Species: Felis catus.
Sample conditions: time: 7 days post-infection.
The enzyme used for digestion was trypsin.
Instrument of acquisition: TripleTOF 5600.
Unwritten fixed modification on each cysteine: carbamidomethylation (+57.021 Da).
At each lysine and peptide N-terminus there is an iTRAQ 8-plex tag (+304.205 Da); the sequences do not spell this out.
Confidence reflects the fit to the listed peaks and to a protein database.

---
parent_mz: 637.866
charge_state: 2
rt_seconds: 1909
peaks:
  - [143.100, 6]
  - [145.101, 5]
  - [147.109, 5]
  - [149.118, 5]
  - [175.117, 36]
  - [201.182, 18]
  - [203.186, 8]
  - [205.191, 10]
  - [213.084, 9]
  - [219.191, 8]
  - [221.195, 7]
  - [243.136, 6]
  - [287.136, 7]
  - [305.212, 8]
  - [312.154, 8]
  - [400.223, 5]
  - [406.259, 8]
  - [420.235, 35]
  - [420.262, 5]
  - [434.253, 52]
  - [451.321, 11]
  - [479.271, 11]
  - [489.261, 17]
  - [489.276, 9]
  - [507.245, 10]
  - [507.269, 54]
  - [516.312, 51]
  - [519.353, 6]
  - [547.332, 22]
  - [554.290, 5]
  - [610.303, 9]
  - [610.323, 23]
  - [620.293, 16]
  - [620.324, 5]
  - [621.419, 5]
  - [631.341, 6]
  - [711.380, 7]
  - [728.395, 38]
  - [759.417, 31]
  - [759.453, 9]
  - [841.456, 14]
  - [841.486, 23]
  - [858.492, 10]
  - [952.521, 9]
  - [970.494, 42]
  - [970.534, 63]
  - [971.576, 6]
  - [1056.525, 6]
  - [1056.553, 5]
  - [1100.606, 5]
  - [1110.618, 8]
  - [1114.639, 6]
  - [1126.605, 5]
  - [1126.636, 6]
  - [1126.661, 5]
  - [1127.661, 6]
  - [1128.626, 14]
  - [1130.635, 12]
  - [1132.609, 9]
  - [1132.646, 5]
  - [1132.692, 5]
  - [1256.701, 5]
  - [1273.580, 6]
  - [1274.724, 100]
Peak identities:
- y1 +R, 175.117
- y4 +VLE, 516.312
- y5 +D, 631.341
- y6 +P, 728.395
- y7 +L, 841.486
- b1 +E, 434.253
- b2 +L, 547.332
- b4 +PD, 759.417
- b5 +V, 858.492
- b6 +L, 971.576
- b7 +E, 1100.606
- y2-NH3, 287.136
- y3-NH3, 400.223
- y6-NH3, 711.380
- a1, 406.259
- a2, 519.353
- precursor, 1274.724
- internal PDV, 312.154
- cleaved tag, 305.212
Interpretation: ELPDVLER, 99%
Modified residues: only the fixed ones | Chemical formula: C49[13C]7H95N14[15N]O18 | Calculated monoisotopic mass: 1273.7185 Da | Backbone bonds with an ion: 7 of 7 | Protein: Prolyl endopeptidase (PREP, A0ABI7VX42) | Taxon: Felis catus | Measured neutral mass: 1273.717 Da